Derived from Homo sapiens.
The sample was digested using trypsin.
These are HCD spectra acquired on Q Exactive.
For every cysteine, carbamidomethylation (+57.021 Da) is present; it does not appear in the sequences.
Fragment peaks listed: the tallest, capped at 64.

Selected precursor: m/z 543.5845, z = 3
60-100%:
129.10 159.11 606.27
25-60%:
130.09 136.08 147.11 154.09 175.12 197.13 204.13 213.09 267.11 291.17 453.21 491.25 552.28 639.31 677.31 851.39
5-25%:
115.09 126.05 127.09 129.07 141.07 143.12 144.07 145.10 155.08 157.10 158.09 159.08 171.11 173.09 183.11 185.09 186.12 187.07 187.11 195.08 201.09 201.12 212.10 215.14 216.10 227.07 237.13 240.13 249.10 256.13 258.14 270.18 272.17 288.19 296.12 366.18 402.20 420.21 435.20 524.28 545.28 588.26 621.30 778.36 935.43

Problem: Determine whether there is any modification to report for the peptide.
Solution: None.

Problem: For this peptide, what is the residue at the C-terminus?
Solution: K = lysine.

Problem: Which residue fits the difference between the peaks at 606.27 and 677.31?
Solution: That is a gap of 71.04, so it matches alanine (A) (residue mass 71.04).

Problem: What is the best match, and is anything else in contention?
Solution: SVEHVSPDTADAESGK
Reliability: 0.99
Other possibilities: none

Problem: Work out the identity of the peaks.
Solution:
147.11 → y1 +K
204.13 → y2 +G
291.17 → y3 +S
420.21 → y4 +E
491.25 → y5 +A
606.27 → y6 +D
677.31 → y7 +A
778.36 → y8 +T
187.11 → b2 +SV
453.21 → b4 +EH
552.28 → b5 +V
639.31 → b6 +S
851.39 → b8 +PD
129.10 → y1-H2O
130.09 → y1-NH3
186.12 → y2-H2O
402.20 → y4-H2O
588.26 → y6-H2O
435.20 → b4-H2O
621.30 → b6-H2O
159.11 → a2
524.28 → a5
145.10 → int. TA-CO
155.08 → int. TA-H2O
157.10 → int. SP-CO
159.08 → int. AD-CO
173.09 → int. TA
185.09 → int. SP
187.07 → int. AD
201.09 → int. AE
213.09 → int. PD
237.13 → int. HV
249.10 → int. EH-H2O
267.11 → int. EH
366.18 → int. VEH

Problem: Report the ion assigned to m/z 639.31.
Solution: The peak at m/z 639.31 comes from b6, that is, the first 6 residues (SVEHVS), charge 1+.

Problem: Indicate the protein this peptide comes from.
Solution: RB1-inducible coiled-coil protein 1 (RB1CC1, Q8TDY2), residues 261 to 276.

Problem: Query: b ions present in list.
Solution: b2, b4, b5, b6 and b8.

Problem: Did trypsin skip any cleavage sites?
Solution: Zero.